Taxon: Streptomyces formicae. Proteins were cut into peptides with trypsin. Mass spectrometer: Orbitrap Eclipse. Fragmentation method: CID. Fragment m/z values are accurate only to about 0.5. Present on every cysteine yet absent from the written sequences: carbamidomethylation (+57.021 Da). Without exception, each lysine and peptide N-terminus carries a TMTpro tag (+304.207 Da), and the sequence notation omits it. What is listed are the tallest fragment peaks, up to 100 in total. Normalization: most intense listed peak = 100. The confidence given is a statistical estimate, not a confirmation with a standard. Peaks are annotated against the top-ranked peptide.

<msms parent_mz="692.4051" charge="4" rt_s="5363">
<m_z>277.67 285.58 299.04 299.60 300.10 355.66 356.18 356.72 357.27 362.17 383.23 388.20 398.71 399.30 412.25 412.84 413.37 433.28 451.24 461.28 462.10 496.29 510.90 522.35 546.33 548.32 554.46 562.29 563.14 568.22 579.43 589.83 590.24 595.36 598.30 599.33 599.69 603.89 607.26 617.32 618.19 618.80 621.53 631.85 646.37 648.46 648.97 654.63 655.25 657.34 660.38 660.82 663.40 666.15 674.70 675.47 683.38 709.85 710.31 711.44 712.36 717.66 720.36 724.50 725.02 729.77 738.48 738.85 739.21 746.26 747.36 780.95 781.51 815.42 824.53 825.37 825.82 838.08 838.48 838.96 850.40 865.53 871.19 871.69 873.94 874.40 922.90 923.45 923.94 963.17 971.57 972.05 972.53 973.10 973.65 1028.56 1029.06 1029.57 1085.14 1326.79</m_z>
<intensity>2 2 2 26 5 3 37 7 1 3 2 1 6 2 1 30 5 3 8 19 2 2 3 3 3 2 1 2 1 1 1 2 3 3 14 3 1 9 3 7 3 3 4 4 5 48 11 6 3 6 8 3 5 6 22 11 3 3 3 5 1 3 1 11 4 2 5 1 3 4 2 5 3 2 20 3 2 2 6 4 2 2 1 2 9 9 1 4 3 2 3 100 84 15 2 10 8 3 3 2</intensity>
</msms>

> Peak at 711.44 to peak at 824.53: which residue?
gap=113.09; residue=leucine or isoleucine (L/I); residue mass=113.08

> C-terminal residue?
Residue: arginine (R).

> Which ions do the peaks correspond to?
y5	617.32
y6	746.26
y10++	724.50
y11++	780.95
y12++	838.48
y13++	873.94
y15++	972.05
y15+++	648.46
y16++	1028.56
y17++	1085.14
b1	362.17
b2	461.28
b3	598.30
b3++	299.60
b4	711.44
b4++	356.18
b5	824.53
b5++	412.84
b9++	603.89
b10++	660.38
b12++	738.48
a2	433.28
b14+++ or y9++	674.70
b2 isotope	462.10
y5 isotope	618.19
b4 isotope	712.36
y6 isotope	747.36
b5 isotope	825.37

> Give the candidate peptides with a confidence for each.
GVHLLPVADLVGLKEPDETR, almost certain

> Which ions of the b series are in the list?
b1, b2, b3, b4, b5, b9, b10 and b12.